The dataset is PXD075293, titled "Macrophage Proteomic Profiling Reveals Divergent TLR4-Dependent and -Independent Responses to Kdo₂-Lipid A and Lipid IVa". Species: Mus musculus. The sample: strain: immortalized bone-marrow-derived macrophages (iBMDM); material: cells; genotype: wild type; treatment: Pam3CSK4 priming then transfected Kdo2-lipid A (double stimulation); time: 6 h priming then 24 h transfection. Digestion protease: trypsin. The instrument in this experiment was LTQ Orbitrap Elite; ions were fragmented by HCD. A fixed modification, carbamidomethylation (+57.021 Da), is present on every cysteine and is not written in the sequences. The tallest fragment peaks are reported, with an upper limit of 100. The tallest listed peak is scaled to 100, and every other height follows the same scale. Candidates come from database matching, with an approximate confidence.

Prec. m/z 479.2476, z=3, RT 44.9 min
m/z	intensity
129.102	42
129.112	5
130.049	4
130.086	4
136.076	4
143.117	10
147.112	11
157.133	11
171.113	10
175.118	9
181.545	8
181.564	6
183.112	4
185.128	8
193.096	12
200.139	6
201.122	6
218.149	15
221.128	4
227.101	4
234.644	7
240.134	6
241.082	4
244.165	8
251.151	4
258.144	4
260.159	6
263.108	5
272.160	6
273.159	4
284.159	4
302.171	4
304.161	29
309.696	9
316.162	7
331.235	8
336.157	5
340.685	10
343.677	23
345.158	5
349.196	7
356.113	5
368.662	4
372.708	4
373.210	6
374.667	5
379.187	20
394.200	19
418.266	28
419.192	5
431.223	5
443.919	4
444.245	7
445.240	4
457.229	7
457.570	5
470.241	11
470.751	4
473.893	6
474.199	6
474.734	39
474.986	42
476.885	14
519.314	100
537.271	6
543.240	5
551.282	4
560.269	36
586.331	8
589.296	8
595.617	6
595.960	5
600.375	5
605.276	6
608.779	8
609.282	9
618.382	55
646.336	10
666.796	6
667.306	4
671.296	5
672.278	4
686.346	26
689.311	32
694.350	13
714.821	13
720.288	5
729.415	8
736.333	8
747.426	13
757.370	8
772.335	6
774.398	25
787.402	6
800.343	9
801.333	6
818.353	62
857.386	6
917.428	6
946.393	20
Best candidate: KQSTDEEVTSLAK (99%)
Modifications: none | Formula: C59H102N16O25 | Bond coverage: 9 of 12 | Source protein: Transcription elongation factor A protein 1 (Tcea1, P10711) | Protein's organism: Mus musculus | Neutral mass: 1434.721 Da
Peak labels:
y1-H2O: 129.102
y1-NH3: 130.086
y1: 147.112
y2-H2O: 200.139
y2-NH3: 201.122
y2: 218.149
b2-NH3: 240.134
y5^2+: 260.159
int(SLA): 272.160
int(TSL-H2O): 284.159
int(TSL): 302.171
y6^2+: 309.696
y3: 331.235
b6-H2O^2+: 336.157
b6^2+: 345.158
int(TSLA): 373.210
y4: 418.266
b4: 445.240
y5: 519.314
b5-NH3: 543.240
b5: 560.269
y6-H2O: 600.375
y6: 618.382
b6-H2O: 671.296
b6-NH3: 672.278
b6: 689.311
y7-H2O: 729.415
y7: 747.426
b7-H2O: 800.343
b7-NH3: 801.333
b7: 818.353
b8: 917.428